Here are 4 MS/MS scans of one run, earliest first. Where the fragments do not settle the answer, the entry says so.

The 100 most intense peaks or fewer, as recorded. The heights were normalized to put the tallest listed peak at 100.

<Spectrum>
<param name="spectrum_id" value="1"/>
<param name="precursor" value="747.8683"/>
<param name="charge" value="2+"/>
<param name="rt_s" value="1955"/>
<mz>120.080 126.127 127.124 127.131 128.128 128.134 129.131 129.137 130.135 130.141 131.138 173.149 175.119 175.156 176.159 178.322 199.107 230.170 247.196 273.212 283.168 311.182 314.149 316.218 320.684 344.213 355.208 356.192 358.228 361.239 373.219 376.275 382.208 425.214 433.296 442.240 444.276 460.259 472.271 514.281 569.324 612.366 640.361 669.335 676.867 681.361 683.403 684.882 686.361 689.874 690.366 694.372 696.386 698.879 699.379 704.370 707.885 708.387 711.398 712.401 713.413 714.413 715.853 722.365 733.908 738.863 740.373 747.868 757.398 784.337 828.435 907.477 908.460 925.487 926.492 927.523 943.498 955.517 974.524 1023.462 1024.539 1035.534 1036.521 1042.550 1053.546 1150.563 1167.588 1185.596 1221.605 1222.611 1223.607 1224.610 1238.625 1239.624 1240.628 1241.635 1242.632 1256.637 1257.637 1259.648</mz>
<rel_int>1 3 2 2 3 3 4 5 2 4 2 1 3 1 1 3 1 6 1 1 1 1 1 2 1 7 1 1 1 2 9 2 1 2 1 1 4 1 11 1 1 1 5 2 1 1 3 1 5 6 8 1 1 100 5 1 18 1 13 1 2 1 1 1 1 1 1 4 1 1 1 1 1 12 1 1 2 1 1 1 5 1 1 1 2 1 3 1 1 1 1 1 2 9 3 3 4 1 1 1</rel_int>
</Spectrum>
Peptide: [TMT6plex]-NQPAAPFS[Phospho]PTR
Est. probability: 95%
Calculated monoisotopic mass: 1493.7231 Da; Error: -0.7 ppm; Cleavages seen: 8 of 10; Protein's organism: Mus musculus; Order not shown by the fragments: P6-F7, P9-T10
Peak assignments:
175.119  y1
373.219  y3
784.337  y6
1023.462  y9
344.213  b1
472.271  b2
569.324  b3
640.361  b4
711.398  b5
955.517  b7
355.208  y3-H2O
356.192  y3-NH3
442.240  y4-H3PO4
686.361  y6-H3PO4
757.398  y7-H3PO4
828.435  y8-H3PO4
925.487  y9-H3PO4
1053.546  y10-H3PO4
694.372  b5-NH3
1024.539  b8-H3PO4
316.218  a1
444.276  a2
612.366  a4
683.403  a5
927.523  a7
698.879  precursor-H3PO4++
738.863  precursor-H2O++
747.868  precursor++
199.107  int. PT
120.080  immonium F
230.170  intact tag
126.127  reporter ion
127.124  reporter ion
127.131  reporter ion
128.128  reporter ion
128.134  reporter ion
129.131  reporter ion
129.137  reporter ion
130.135  reporter ion
130.141  reporter ion
131.138  reporter ion
699.379  precursor-H3PO4++ isotope
712.401  b5 isotope
926.492  y9-H3PO4 isotope

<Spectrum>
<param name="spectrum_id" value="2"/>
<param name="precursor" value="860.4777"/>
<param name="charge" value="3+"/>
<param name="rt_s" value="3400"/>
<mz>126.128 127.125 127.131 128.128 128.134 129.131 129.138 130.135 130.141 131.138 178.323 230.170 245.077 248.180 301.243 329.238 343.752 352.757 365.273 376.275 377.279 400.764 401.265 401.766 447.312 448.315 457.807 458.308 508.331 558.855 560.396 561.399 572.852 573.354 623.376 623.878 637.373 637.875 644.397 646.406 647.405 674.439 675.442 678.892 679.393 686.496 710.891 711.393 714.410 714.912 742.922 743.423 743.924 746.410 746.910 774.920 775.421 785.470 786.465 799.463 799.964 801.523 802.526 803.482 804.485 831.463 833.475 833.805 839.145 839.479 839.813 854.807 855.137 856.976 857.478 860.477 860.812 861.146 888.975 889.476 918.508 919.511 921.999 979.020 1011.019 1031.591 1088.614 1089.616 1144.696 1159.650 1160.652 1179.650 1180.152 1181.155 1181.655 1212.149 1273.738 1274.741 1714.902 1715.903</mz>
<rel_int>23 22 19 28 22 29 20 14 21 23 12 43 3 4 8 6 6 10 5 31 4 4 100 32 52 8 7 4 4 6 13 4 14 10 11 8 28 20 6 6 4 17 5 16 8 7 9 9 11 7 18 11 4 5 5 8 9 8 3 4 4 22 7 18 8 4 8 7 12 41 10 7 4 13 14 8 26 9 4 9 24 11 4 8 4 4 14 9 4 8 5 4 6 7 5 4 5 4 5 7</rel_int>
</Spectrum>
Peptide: [TMT6plex]-VK[TMT6plex]N[Deamidated]LTEEM[Oxidation]AGLDENIAK[TMT6plex]
Est. probability: 99%
Calculated monoisotopic mass: 2578.4133 Da; Error: -0.8 ppm; Cleavages seen: 16 of 16; Order not shown by the fragments: none
Peak assignments:
376.275  y1
447.312  y2
560.396  y3
674.439  y4
803.482  y5
918.508  y6
1031.591  y7
1088.614  y8
1159.650  y9
329.238  b1
686.496  b2
343.752  b2++
801.523  b3
401.265  b3++
457.807  b4++
508.331  b5++
1144.696  b6
572.852  b6++
1273.738  b7
637.373  b7++
710.891  b8++
746.410  b9++
774.920  b10++
831.463  b11++
888.975  b12++
785.470  y5-H2O
1714.902  y14-CH4SO
301.243  a1
839.145  precursor-CH4SO+++
854.807  precursor-NH3+++
860.477  precursor+++
245.077  int. DE
230.170  intact tag
126.128  reporter ion
127.125  reporter ion
127.131  reporter ion
128.128  reporter ion
128.134  reporter ion
129.131  reporter ion
129.138  reporter ion
130.135  reporter ion
130.141  reporter ion
131.138  reporter ion
377.279  y1 isotope
401.766  b3++ isotope
448.315  y2 isotope
458.308  b4++ isotope
561.399  y3 isotope
573.354  b6++ isotope
637.875  b7++ isotope
675.442  y4 isotope
711.393  b8++ isotope
746.910  b9++ isotope
775.421  b10++ isotope
802.526  b3 isotope
804.485  y5 isotope
855.137  precursor-NH3+++ isotope
919.511  y6 isotope
1089.616  y8 isotope
1160.652  y9 isotope
1274.741  b7 isotope
1715.903  y14-CH4SO isotope

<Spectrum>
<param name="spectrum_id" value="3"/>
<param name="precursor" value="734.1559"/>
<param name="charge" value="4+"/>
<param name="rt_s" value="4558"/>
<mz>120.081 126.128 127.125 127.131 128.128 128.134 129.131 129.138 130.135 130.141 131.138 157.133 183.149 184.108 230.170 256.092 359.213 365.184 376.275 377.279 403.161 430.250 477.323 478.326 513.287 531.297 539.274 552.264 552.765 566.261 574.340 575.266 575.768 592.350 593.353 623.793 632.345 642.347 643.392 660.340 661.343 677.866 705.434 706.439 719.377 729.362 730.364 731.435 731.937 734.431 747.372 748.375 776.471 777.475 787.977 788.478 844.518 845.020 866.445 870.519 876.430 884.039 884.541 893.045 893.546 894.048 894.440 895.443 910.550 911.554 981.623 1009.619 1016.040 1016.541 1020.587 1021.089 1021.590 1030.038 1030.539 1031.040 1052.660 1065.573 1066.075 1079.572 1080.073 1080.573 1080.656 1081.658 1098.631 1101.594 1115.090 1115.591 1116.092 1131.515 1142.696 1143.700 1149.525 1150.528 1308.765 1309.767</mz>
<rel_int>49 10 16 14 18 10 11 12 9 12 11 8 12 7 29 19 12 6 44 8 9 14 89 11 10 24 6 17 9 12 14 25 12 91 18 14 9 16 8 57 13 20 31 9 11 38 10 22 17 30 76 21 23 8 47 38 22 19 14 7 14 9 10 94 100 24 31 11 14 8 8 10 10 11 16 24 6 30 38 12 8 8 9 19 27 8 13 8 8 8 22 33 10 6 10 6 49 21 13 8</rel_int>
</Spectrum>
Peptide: [TMT6plex]-EATESFAS[Dehydrated]DPILYRPVAVALDTK[TMT6plex]
Est. probability: 65%
Alternatives: [TMT6plex]-EATESFASD[Dehydrated]PILYRPVAVALDTK[TMT6plex] (confidence 25%)
Protein's organism: Mus musculus
Peak assignments (first sequence):
376.275  y1
477.323  y2
592.350  y3
705.434  y4
776.471  y5
1142.696  y9
731.435  y11++
787.977  y12++
844.518  y13++
893.045  y14++
1020.587  y17++
359.213  b1
430.250  b2
531.297  b3
660.340  b4
747.372  b5
894.440  b6
1149.525  b9
1030.038  b17++
1079.572  b18++
1115.090  b19++
574.340  y3-H2O
884.039  y14-H2O++
513.287  b3-H2O
729.362  b5-H2O
876.430  b6-H2O
1131.515  b9-H2O
632.345  a4
719.377  a5
866.445  a6
256.092  int. AS[Dehydrated]D
403.161  int. FAS[Dehydrated]D
643.392  int. PILYR
120.081  immonium F
230.170  intact tag
126.128  reporter ion
127.125  reporter ion
127.131  reporter ion
128.128  reporter ion
128.134  reporter ion
129.131  reporter ion
129.138  reporter ion
130.135  reporter ion
130.141  reporter ion
131.138  reporter ion
377.279  y1 isotope
478.326  y2 isotope
593.353  y3 isotope
661.343  b4 isotope
706.439  y4 isotope
730.364  b5-H2O isotope
731.937  y11++ isotope
748.375  b5 isotope
777.475  y5 isotope
788.478  y12++ isotope
845.020  y13++ isotope
884.541  y14-H2O++ isotope
893.546  y14++ isotope
894.048  y14++ 2nd isotope
895.443  b6 isotope
1021.089  y17++ isotope
1021.590  y17++ 2nd isotope
1030.539  b17++ isotope
1031.040  b17++ 2nd isotope
1080.073  b18++ isotope
1080.573  b18++ 2nd isotope
1115.591  b19++ isotope
1116.092  b19++ 2nd isotope
1143.700  y9 isotope
1150.528  b9 isotope

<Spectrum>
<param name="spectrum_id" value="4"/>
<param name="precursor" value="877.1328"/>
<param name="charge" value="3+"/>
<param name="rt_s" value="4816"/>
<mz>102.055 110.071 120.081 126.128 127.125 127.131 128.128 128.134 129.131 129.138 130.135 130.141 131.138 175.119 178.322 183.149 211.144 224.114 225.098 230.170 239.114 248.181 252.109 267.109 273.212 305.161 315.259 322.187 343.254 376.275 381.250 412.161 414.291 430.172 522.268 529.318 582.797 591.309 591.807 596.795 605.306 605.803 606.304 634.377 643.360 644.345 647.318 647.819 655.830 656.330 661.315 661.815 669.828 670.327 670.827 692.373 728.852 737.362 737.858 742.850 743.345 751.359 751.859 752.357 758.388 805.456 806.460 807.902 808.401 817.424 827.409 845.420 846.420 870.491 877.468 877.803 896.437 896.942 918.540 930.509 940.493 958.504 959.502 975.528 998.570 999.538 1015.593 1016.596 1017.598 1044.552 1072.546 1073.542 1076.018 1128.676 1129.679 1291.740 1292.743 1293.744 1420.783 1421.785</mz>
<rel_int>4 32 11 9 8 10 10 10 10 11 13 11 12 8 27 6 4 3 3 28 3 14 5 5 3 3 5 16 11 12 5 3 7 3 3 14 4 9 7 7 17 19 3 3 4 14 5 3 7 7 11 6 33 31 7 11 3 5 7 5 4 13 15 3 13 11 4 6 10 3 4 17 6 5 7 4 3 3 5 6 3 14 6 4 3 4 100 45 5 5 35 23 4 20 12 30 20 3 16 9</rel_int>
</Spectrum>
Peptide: [TMT6plex]-IAN[Deamidated]DNSLNHEYLPILGLAEFR
Est. probability: 95%
Calculated monoisotopic mass: 2628.3751 Da; Error: +0.6 ppm; Cleavages seen: 18 of 20; Protein's organism: Mus musculus; Order not shown by the fragments: G16-L17, A18-E19
Peak assignments:
175.119  y1
322.187  y2
522.268  y4
692.373  y6
805.456  y7
918.540  y8
1015.593  y9
1128.676  y10
1291.740  y11
1420.783  y12
343.254  b1
414.291  b2
529.318  b3
644.345  b4
758.388  b5
845.420  b6
958.504  b7
1072.546  b8
605.306  b9++
669.828  b10++
751.359  b11++
807.902  b12++
305.161  y2-NH3
998.570  y9-NH3
827.409  b6-H2O
940.493  b7-H2O
596.795  b9-NH3++
661.315  b10-NH3++
742.850  b11-NH3++
315.259  a1
817.424  a6
930.509  a7
1044.552  a8
183.149  int. LP-CO
211.144  int. LP
224.114  int. NH-CO
239.114  int. HE-CO
252.109  int. NH
267.109  int. HE
381.250  int. PILG
412.161  int. HEY-H2O
430.172  int. HEY
102.055  immonium E
110.071  immonium H
120.081  immonium F
230.170  intact tag
126.128  reporter ion
127.125  reporter ion
127.131  reporter ion
128.128  reporter ion
128.134  reporter ion
129.131  reporter ion
129.138  reporter ion
130.135  reporter ion
130.141  reporter ion
131.138  reporter ion
605.803  b9++ isotope
606.304  b9++ 2nd isotope
661.815  b10-NH3++ isotope
670.327  b10++ isotope
670.827  b10++ 2nd isotope
743.345  b11-NH3++ isotope
751.859  b11++ isotope
752.357  b11++ 2nd isotope
806.460  y7 isotope
808.401  b12++ isotope
846.420  b6 isotope
959.502  b7 isotope
1016.596  y9 isotope
1017.598  y9 2nd isotope
1073.542  b8 isotope
1129.679  y10 isotope
1292.743  y11 isotope
1293.744  y11 2nd isotope
1421.785  y12 isotope

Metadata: The sample was obtained from Mus musculus. Protease for the digest: trypsin. Analysis was carried out on Orbitrap Fusion Lumos.